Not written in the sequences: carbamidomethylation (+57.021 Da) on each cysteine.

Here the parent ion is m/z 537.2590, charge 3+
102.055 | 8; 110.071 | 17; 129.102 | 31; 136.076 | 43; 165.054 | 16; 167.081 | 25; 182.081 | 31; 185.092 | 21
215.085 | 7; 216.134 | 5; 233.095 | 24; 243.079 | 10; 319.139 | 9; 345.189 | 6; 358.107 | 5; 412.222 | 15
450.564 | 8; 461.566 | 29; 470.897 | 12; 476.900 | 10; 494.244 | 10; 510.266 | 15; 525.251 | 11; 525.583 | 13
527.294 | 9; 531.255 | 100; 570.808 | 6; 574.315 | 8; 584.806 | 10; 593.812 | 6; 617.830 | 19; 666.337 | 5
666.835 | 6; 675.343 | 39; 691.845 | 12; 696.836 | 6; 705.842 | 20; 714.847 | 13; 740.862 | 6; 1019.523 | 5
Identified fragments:
prec-H2O^3+: 531.255
imm. Y: 136.076
y11^2+: 675.343
y1: 182.081
a2: 233.095
b12-H2O^2+: 705.842
y10^2+: 617.830
imm. H: 110.071
y8^2+: 510.266
y10^3+: 412.222
b12^2+: 714.847
b2-H2O: 243.079
y12^3+: 494.244
y2: 319.139
y11^3+: 450.564
a1: 102.055
y9^2+: 574.315
y5^2+: 345.189
y12^2+: 740.862
y11-NH3^2+: 666.835
y11-H2O^2+: 666.337
y8: 1019.523
int(SK): 216.134
b3-H2O: 358.107
Candidates:
#1 EMDSKSKDRITHY: 99%
Precursor error: -0.9 ppm | Intensity explained: 66% | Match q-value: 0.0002 | Protein's organism: Homo sapiens | Observed mass: 1608.755 Da | Residues whose order the peaks leave open: S6-D8, R9-T11

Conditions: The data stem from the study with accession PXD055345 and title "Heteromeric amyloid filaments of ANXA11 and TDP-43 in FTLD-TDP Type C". Species: Homo sapiens. Conditions of this sample: material: prefrontal cortex, sarkosyl-insoluble filament extract; clinical group: FTLD-TDP type C; extract: sarkosyl-insoluble, chymotrypsin digest; fraction: 1. Protein digestion was performed with chymotrypsin. Peptides were fragmented with HCD and the spectra were recorded on Q Exactive Plus.